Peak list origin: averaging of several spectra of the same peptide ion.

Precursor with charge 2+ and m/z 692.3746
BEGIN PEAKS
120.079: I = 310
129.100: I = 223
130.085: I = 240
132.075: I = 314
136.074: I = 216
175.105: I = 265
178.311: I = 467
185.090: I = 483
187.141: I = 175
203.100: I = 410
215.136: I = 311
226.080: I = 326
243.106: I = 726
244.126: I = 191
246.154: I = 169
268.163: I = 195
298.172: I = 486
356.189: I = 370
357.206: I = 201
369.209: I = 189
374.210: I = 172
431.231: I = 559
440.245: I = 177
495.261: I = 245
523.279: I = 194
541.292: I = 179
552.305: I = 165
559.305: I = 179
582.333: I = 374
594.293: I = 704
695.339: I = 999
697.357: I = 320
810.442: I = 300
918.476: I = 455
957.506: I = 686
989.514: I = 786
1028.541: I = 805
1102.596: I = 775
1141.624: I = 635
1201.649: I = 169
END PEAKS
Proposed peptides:
1. NQLAFIDIFFR	very strong, 99%
Theoretical neutral mass: 1382.7347 Da; Cleavages seen: 6 of 10; From protein: Protein TraC (traC, P18004); Position in protein: 463-473; Organism: Escherichia coli; Order not fixed by the main ion series: N1-Q2, I8-R11
Peak annotations: 120.079 -> imm F | 226.080 -> b2-NH3 | 243.106 -> b2 | 356.189 -> b3 | 582.333 -> y4 | 697.357 -> y5 | 810.442 -> y6 | 957.506 -> y7 | 1028.541 -> y8 | 1141.624 -> y9

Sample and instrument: This one is from Escherichia coli. Peptides were fragmented with HCD.